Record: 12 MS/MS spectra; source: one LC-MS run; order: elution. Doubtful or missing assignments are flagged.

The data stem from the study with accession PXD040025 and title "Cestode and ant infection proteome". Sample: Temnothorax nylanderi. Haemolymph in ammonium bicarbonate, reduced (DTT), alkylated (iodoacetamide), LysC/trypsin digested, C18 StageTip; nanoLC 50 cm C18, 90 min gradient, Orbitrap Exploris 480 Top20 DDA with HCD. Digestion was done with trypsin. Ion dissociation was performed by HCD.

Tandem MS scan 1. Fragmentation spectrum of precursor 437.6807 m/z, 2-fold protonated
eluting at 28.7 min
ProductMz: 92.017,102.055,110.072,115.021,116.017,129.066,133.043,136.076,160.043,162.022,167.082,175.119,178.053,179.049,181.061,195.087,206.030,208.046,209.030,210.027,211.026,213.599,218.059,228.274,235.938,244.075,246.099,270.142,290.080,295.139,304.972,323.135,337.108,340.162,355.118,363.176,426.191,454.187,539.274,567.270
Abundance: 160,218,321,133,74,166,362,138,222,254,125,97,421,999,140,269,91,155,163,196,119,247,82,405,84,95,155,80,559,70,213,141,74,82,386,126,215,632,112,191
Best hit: HGC(+57.02)VIEC(+57.02)
Conf.: confident
Other contenders: none close
Mods: carbamidomethylation on C3 and carbamidomethylation on C7 | Precursor error: -0.5 ppm | Backbone bonds with an ion: 5 of 6 | Termini: one end was not made by the enzyme
What each peak is: {"179.049": "y1", "454.187": "b4", "290.080": "y2-H2O", "355.118": "b3", "133.043": "C(cam) immonium", "110.072": "H immonium", "195.087": "b2", "102.055": "E immonium", "426.191": "a4", "567.270": "b5", "539.274": "a5", "337.108": "b3-H2O"}

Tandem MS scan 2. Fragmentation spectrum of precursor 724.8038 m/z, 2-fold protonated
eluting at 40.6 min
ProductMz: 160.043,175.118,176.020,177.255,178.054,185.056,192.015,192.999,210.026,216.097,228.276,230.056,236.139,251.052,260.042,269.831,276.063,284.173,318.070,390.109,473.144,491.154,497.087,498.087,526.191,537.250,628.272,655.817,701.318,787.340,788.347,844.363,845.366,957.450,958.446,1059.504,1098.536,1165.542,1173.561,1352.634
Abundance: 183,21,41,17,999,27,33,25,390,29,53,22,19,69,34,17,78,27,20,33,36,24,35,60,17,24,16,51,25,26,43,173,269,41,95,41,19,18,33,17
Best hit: C(+57.02)DNTIGSYTC(+57.02)TR selected as M+1
Conf.: probable
Other contenders: none close
Mods: carbamidomethylation on C1 and carbamidomethylation on C10 | Backbone bonds with an ion: 7 of 11
What each peak is: {"845.366": "y7 isotope", "844.363": "y7", "958.446": "y8 isotope", "276.063": "b2", "788.347": "y6 isotope", "957.450": "y8", "473.144": "b4-H2O", "390.109": "b3", "787.340": "y6", "537.250": "y4", "491.154": "b4", "175.118": "y1"}

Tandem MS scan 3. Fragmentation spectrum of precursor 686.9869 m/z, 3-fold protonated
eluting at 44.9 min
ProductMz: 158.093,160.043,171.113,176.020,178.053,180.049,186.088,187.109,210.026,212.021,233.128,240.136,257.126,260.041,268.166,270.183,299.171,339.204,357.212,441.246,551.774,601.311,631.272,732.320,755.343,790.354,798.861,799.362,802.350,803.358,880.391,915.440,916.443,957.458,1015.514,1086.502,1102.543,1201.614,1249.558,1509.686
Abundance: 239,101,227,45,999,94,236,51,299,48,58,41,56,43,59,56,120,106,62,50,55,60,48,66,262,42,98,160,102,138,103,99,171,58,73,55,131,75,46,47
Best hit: NAIYSPYYEQHREEMK selected as M+1
Conf.: probable
Other contenders: none close
Mods: none | Backbone bonds with an ion: 7 of 15
What each peak is: {"755.343": "y11++", "158.093": "a2", "186.088": "b2", "799.362": "y12++ isotope", "299.171": "b3", "880.391": "y13++", "798.861": "y12++", "957.458": "y7", "1086.502": "y8", "1509.686": "y11", "1249.558": "y9", "790.354": "y12-NH3++"}

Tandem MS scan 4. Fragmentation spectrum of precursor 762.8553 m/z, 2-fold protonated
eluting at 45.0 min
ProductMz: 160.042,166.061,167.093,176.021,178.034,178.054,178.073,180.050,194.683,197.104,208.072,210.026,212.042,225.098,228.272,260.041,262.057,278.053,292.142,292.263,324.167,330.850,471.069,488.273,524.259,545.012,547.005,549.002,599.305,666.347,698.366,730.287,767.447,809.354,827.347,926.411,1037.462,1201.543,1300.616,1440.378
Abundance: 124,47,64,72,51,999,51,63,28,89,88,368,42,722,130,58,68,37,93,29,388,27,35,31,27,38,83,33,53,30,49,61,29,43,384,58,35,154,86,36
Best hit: SHVFQVPH(+57.02)GAC(+57.02)SAA
Conf.: unlikely
Other contenders: none close
What each peak is: {"225.098": "b2", "324.167": "b3", "827.347": "y8", "1201.543": "y11", "292.142": "int PH(+57.02)", "197.104": "a2", "1300.616": "y12", "730.287": "y7", "926.411": "y9", "599.305": "b5", "698.366": "b6", "1037.462": "y10-NH3"}

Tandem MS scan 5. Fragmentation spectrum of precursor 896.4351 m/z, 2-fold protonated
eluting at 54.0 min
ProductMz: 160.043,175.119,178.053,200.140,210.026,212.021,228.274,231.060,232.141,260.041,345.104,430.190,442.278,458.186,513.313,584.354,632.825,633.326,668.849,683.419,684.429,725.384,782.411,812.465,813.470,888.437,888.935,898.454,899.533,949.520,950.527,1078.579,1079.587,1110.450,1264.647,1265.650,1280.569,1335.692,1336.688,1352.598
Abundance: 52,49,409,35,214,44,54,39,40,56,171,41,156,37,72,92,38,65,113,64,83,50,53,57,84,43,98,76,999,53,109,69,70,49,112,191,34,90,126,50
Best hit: DDNLAGEQHEVAAPIGR
Conf.: confident
Other contenders: none close
Mods: none | Precursor error: +0.5 ppm | Backbone bonds with an ion: 11 of 16 | Termini: one end was not made by the enzyme
What each peak is: {"345.104": "b3", "442.278": "y4", "584.354": "y6", "513.313": "y5", "683.419": "y7", "812.465": "y8", "949.520": "y9", "175.119": "y1", "430.190": "a4", "232.141": "y2", "231.060": "b2", "458.186": "b4"}

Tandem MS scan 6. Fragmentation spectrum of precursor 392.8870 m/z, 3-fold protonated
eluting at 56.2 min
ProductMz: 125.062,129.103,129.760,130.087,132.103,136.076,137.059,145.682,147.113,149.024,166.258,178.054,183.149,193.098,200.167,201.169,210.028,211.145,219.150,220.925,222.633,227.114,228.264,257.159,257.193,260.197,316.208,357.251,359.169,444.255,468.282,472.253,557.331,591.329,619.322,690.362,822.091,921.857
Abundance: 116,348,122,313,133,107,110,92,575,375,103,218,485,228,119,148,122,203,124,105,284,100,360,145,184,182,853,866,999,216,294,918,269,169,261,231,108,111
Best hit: SRDLFAEPIK selected as M+1
Conf.: confident
Other contenders: none close
Mods: none | Backbone bonds with an ion: 7 of 9
What each peak is: {"359.169": "b3", "472.253": "b4", "357.251": "y3", "147.113": "y1", "183.149": "int PI-CO", "129.103": "y1-H2O", "130.087": "y1-NH3", "468.282": "y4-H2O", "557.331": "y5", "619.322": "b5", "690.362": "b6", "444.255": "a4", "211.145": "int PI", "260.197": "y2", "591.329": "a5", "227.114": "b2-NH3"}

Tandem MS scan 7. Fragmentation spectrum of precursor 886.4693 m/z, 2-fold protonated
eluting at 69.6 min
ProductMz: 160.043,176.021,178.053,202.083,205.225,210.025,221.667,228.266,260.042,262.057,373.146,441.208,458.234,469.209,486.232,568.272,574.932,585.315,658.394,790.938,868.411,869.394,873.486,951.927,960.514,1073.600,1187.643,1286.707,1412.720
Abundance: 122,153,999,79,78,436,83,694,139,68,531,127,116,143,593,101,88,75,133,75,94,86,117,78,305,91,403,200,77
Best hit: (+57.02)-SGGNIVNISSQAGQAALK
Conf.: unlikely
Other contenders: none close
What each peak is: {"486.232": "b5", "373.146": "b4", "1187.643": "y12", "960.514": "y10", "1286.707": "y13", "469.209": "b5-NH3", "658.394": "y7", "873.486": "y9", "458.234": "a5", "568.272": "b6-NH3", "1073.600": "y11", "202.083": "b2", "585.315": "y12-H2O++"}

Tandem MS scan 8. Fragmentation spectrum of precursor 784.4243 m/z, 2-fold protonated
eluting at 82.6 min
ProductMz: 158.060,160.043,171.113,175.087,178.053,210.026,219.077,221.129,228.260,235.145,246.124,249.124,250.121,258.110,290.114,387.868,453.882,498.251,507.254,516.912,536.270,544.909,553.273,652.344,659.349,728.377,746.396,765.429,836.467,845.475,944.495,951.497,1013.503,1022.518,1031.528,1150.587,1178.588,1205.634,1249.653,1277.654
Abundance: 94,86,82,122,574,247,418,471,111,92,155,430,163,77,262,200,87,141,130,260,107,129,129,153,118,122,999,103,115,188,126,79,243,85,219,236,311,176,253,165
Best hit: TFISSSVVPLGTSSGK selected as M+1
Conf.: likely
Other contenders: none close
What each peak is: {"746.396": "y8", "221.129": "a2", "249.124": "b2", "845.475": "y9", "1205.634": "y13", "536.270": "b5"}

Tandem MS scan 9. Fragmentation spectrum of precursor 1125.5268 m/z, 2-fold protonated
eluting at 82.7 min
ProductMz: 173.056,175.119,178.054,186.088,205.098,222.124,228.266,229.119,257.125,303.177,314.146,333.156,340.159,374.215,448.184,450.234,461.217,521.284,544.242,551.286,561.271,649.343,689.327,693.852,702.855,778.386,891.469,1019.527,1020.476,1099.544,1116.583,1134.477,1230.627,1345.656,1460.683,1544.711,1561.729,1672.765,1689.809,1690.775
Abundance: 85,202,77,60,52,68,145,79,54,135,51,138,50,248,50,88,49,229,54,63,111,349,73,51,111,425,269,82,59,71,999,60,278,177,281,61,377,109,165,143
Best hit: LDFGQQTDDT(-18.01)QQLEQFAQR
Conf.: probable
Other contenders: none close
Mods: dehydration on T10 | Precursor error: +1.8 ppm | Backbone bonds with an ion: 14 of 18
What each peak is: {"778.386": "y6", "1561.729": "y13", "649.343": "y5", "1460.683": "y12", "1230.627": "y10", "891.469": "y7", "374.215": "y3", "521.284": "y4", "175.119": "y1", "1345.656": "y11", "333.156": "int FGQ", "303.177": "y2", "561.271": "b5", "1672.765": "y14-NH3", "1019.527": "y8", "229.119": "b2", "689.327": "b6", "1544.711": "y13-NH3", "186.088": "int GQ", "544.242": "b5-NH3", "257.125": "int QQ", "205.098": "int FG", "314.146": "int GQQ", "448.184": "int DFGQ", "340.159": "int T(-18.01)QQ", "461.217": "int FGQQ"}

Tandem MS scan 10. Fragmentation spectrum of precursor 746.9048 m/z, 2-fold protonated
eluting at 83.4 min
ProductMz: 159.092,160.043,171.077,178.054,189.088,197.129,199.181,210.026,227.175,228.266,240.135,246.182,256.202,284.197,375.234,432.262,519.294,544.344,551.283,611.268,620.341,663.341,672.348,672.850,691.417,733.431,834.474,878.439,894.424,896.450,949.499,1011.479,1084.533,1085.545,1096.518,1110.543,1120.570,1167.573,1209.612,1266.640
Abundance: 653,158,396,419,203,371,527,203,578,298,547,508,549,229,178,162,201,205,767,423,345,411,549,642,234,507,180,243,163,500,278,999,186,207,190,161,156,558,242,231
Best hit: ILVGVN(+0.98)GSVYDVTR
Conf.: probable
Other contenders: none close
Mods: deamidation on N6 | Precursor error: +1.2 ppm | Backbone bonds with an ion: 6 of 13
What each peak is: {"1011.479": "y9", "227.175": "b2", "1167.573": "y11", "199.181": "a2", "896.450": "y8", "878.439": "y8-H2O", "1266.640": "y12", "375.234": "y3", "1110.543": "y10"}

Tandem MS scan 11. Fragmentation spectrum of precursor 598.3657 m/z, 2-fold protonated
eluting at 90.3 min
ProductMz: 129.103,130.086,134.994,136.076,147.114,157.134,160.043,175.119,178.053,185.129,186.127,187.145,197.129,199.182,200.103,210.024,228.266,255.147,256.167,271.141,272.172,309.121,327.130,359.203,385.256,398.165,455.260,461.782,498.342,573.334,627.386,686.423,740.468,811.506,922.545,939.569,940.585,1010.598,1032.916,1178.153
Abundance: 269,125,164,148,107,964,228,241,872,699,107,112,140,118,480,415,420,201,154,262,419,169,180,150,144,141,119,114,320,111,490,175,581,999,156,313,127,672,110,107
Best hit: AIAQALEIIPR selected as M+1
Conf.: confident
Other contenders: none close
Mods: none | Backbone bonds with an ion: 9 of 10
What each peak is: {"811.506": "y7", "157.134": "a2", "185.129": "b2", "1010.598": "y9", "740.468": "y6", "627.386": "y5", "200.103": "int AQ", "272.172": "y2", "498.342": "y4", "939.569": "y8", "271.141": "int AQA", "175.119": "y1", "255.147": "y2-NH3", "922.545": "y8-NH3", "256.167": "b3", "385.256": "y3", "455.260": "b5"}

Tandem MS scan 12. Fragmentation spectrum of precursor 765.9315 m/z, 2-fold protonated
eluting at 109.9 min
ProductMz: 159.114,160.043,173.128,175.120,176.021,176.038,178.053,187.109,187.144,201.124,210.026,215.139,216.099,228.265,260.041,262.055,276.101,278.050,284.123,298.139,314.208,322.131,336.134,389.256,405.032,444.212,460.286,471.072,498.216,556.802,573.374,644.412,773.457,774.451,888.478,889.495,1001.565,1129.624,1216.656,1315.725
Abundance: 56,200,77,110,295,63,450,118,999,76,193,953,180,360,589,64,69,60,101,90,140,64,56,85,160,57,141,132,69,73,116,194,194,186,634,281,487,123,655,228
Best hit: TLVSQLDEALATIR selected as M+1
Conf.: confident
Other contenders: none close
Mods: none | Backbone bonds with an ion: 11 of 13
What each peak is: {"187.144": "a2", "215.139": "b2", "1216.656": "y11", "888.478": "y8", "1001.565": "y9", "1315.725": "y12", "773.457": "y7", "644.412": "y6", "216.099": "int SQ", "460.286": "y4", "314.208": "b3", "1129.624": "y10", "187.109": "int VS", "573.374": "y5", "175.120": "y1", "389.256": "y3", "556.802": "y10-NH3++", "444.212": "int SQLD", "159.114": "int VS-CO"}